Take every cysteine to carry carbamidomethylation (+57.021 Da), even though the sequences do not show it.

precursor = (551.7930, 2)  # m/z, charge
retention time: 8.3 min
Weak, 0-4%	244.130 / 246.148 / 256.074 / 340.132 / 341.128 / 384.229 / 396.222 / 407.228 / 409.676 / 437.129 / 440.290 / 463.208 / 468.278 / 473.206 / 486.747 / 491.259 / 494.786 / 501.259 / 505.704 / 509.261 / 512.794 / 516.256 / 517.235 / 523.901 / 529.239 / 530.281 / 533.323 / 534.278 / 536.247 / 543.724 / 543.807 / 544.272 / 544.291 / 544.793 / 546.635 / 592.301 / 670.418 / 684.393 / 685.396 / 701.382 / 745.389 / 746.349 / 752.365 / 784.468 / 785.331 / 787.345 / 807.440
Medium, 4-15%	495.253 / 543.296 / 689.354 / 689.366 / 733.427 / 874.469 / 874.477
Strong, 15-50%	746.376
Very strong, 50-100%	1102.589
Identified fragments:
* 396.222 = b(4)-18
* 486.747 = y(9)-17^2
* 491.259 = y(4)
* 495.253 = y(9)^2
* 592.301 = y(5)
* 689.354 = y(6)
* 746.376 = y(7)
* 874.477 = y(8)
* 1102.589 = parent
Call: LDKGPTSQTR
Posterior probability: 99%
Other possibilities: none
Elemental formula: C45H79N15O17; Theoretical neutral mass: 1101.5778 Da; Mass error: -5.8 ppm; Bond coverage: 6 of 9; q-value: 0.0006; Taxon: Caulobacter vibrioides; Measured neutral mass: 1101.571 Da; Residues whose order the peaks leave open: S7-R10

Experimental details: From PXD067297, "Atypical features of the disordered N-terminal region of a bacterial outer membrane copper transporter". Sampled organism(s): Caulobacter vibrioides NA1000. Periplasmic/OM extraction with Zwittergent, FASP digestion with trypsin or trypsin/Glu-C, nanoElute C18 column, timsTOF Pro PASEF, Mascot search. Experimental condition: strain: NA1000; medium: PYE. The protein sample was treated with trypsin for digestion. Source instrument: timsTOF Pro.